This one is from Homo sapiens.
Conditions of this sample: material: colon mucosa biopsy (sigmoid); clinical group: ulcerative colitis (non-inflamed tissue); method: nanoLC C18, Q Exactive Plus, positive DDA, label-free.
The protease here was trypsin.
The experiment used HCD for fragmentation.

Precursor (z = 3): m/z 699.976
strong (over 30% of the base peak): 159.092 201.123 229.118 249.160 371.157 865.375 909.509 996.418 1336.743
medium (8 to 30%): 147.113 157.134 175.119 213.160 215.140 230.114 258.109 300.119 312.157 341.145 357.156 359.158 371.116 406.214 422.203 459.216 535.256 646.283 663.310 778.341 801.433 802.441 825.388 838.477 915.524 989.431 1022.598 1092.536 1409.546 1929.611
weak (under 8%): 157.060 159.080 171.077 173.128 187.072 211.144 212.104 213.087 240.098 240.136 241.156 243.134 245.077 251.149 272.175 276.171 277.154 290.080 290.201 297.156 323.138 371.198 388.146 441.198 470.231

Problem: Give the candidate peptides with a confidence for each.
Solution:
1. DLETQIEC[+57.0215]LMSDQEC[+57.0215]VK (firm, 99%)

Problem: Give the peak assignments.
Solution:
147.113: y(1)
201.123: a(2)
229.118: b(2)
341.145: int ETQ-H2O
359.158: int ETQ
406.214: y(3)
441.198: b(4)-H2O
459.216: b(4)
535.256: y(4)
646.283: y(5)-NH3
663.310: y(5)
778.341: y(6)
865.375: y(7)
989.431: b(8)
996.418: y(8)

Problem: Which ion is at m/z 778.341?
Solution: For m/z 778.341, the assignment is y(6): the last 6 residues (DQECVK), charge 1+.

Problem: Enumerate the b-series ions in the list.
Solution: b2, b4 and b8.

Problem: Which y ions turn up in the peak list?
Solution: y1, y3, y4, y5, y6, y7 and y8.